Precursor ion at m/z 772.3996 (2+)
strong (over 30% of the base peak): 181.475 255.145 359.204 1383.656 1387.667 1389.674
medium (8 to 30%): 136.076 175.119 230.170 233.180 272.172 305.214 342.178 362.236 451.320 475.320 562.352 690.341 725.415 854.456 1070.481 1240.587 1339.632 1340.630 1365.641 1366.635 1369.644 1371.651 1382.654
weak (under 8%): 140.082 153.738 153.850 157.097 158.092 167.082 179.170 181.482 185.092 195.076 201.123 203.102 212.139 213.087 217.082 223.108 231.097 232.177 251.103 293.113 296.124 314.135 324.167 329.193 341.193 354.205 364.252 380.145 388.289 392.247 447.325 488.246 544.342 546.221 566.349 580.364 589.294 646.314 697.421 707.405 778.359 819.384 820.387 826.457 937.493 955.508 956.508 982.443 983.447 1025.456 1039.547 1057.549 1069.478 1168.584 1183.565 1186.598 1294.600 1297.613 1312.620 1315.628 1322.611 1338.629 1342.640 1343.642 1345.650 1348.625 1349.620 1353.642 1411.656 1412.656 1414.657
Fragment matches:
y1 175.119
y2 272.172
y3 359.204
y4 488.246
y5 589.294
y6 690.341
y7 819.384
y8 982.443
y9 1069.478
b1 362.236
b2 475.320
b3 562.352
b4 725.415
b5 854.456
b6 955.508
y1-NH3 158.092
y2-NH3 255.145
y3-H2O 341.193
y3-NH3 342.178
b3-H2O 544.342
b4-H2O 707.405
b6-H2O 937.493
a2 447.325
a4 697.421
int(ESP-H2O) 296.124
int(ESP) 314.135
int(SYE) 380.145
Imm-Y 136.076
tag ion 305.214
b6 iso1 956.508
Sequence: (+304.21)-GLSYETTESPR
Confidence: almost certain, 99%
Elemental formula: C60[13C]7H107N15[15N]2O24; Theoretical neutral mass: 1542.7850 Da; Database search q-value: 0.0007; Protein: Reticulon-1 (Rtn1, Q8K0T0); Neutral mass: 1542.785 Da; Stretches of unproven order: none

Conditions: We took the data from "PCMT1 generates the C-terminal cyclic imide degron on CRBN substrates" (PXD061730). The study's record names Homo sapiens and Mus musculus. Sample conditions: run type: fraction series; material: hippocampus; tmt channels: wild type and Crbn knockout mice (4 each); fraction: 14. Proteolysis was carried out with trypsin. Instrument used: Orbitrap Eclipse. Fragmentation used: HCD.